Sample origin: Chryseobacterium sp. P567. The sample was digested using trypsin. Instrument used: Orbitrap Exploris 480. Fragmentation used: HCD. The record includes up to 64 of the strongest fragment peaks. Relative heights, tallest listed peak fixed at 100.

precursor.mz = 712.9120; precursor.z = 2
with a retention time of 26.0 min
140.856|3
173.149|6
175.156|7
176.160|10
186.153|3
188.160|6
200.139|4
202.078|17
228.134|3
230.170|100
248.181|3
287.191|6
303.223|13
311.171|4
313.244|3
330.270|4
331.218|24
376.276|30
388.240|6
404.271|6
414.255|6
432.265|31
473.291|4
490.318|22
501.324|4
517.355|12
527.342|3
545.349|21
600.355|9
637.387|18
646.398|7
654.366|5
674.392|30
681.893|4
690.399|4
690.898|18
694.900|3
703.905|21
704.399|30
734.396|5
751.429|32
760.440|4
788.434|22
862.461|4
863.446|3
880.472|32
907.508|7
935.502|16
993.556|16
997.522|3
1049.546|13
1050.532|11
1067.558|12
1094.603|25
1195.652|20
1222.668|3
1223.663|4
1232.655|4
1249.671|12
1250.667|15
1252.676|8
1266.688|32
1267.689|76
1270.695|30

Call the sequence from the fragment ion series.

The precursor m/z of 712.9120 at charge 2+ translates to a neutral mass of 1423.809 Da.

y ladder, starting at 19.018 for water plus a proton, read from the C-terminus:
y1 376.276: +357.258 = K(+229.16)
y2 490.318: +114.042 = N
y3 637.387: +147.069 = F
y4 751.429: +114.042 = N
y5 880.472: +129.043 = E
y6 993.556: +113.084 = L/I
y7 1094.603: +101.047 = T
Gap from the last y ion to MH+: 330.21 = T with the terminal +229.16

From the N-terminus, the b series, with one proton (1.007) as its origin:
b1 331.218: +330.211 = T with the terminal +229.16
b2 432.265: +101.047 = T
b3 545.349: +113.084 = L/I
b4 674.392: +129.043 = E
b5 788.434: +114.042 = N
b6 935.502: +147.068 = F
b7 1049.546: +114.044 = N
Remaining mass between the last b ion and MH+ - H2O: 357.26 = K(+229.16)

Matched to (+229.16)-TTIENFNK(+229.16), 1423.808 Da calc. The mass differences alone cannot distinguish L from I.

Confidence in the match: very strong, 99%
Ions assigned: y1 at 376.276 | y2 at 490.318 | y3 at 637.387 | y4 at 751.429 | y5 at 880.472 | y6 at 993.556 | y7 at 1094.603 | b1 at 331.218 | b2 at 432.265 | b3 at 545.349 | b4 at 674.392 | b5 at 788.434 | b6 at 935.502 | b7 at 1049.546 | y2-NH3 at 473.291 | y4-NH3 at 734.396 | y5-H2O at 862.461 | y5-NH3 at 863.446 | b2-H2O at 414.255 | b3-H2O at 527.342 | a1 at 303.223 | a2 at 404.271 | a3 at 517.355 | a4 at 646.398 | a5 at 760.440 | a6 at 907.508 | p-H2O^2 at 703.905 | p-NH3^2 at 704.399 | tag ion at 230.170